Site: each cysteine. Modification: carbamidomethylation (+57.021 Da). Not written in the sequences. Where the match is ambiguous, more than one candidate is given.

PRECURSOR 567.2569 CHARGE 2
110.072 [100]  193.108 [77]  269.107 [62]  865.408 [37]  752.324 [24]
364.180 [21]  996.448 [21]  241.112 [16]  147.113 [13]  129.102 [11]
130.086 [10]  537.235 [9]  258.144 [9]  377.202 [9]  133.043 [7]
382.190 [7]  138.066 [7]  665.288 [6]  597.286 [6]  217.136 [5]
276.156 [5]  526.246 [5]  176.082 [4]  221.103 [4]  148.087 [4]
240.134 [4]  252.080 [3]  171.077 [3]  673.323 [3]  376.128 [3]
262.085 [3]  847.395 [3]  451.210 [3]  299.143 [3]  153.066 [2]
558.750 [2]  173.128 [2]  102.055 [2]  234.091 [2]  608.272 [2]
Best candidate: HMISGACTEK
Certainty: confident
Modifications: only the fixed ones
Elemental formula: C45H76N14O16S2
Theoretical neutral mass: 1132.5005 Da
Error: -1.1 ppm
Matched intensity: 77%
Bond coverage: 9 of 9
Precursor neutral mass: 1132.499 Da
Residues the ladder does not order: none
Peak labels: 147.113 y(1) | 276.156 y(2) | 377.202 y(3) | 537.235 y(4) | 608.272 y(5) | 665.288 y(6) | 752.324 y(7) | 865.408 y(8) | 996.448 y(9) | 269.107 b(2) | 382.190 b(3) | 526.246 b(5) | 597.286 b(6) | 299.143 b(6)^2 | 129.102 y(1)-H2O | 130.086 y(1)-NH3 | 258.144 y(2)-H2O | 847.395 y(8)-H2O | 364.180 b(3)-H2O | 451.210 b(4)-H2O | 241.112 a(2) | 234.091 internal CT-CO | 262.085 internal CT | 376.128 internal SGAC | 102.055 imm E | 110.072 imm H | 133.043 imm C(cam)

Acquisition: Sample from Salmo salar. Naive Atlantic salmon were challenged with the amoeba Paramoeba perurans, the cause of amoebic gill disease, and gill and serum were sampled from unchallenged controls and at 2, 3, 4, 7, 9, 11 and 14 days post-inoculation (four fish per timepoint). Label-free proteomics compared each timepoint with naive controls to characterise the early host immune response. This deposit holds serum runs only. Conditions of this sample: material: blood serum. The peptides result from digestion with trypsin. Instrument: Q Exactive; fragmentation: HCD.